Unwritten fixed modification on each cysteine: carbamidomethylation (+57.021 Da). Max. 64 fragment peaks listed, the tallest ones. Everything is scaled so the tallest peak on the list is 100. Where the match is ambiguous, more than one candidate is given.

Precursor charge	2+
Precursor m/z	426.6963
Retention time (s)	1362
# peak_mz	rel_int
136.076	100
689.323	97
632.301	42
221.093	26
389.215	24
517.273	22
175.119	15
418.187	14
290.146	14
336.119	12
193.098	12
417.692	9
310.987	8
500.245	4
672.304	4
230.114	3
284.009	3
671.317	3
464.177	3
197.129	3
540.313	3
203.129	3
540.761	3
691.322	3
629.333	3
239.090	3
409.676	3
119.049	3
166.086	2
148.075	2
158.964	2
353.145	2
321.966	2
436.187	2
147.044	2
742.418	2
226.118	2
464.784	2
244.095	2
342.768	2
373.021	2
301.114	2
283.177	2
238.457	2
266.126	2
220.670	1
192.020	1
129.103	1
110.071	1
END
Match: YGDQVDR (confidence 99%)
Mass error: +0.8 ppm
Backbone bonds with an ion: 6 of 6
Source protein: Zinc phosphodiesterase ELAC protein 2 (ELAC2, Q9BQ52)
Residues: 528-534
Species: Homo sapiens
Neutral mass: 851.378 Da
Explained peaks: imm Y = 136.076, y6 = 689.323, y5 = 632.301, b2 = 221.093, y3 = 389.215, y4 = 517.273, y1 = 175.119, precursor-NH3^2 = 418.187, y2 = 290.146, b3 = 336.119, a2 = 193.098, precursor-H2O^2 = 417.692, y4-NH3 = 500.245, y6-H2O = 671.317, b4 = 464.177, int. DQ = 244.095, int. GDQ = 301.114

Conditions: Organism: Homo sapiens. Fragmentation was carried out by HCD.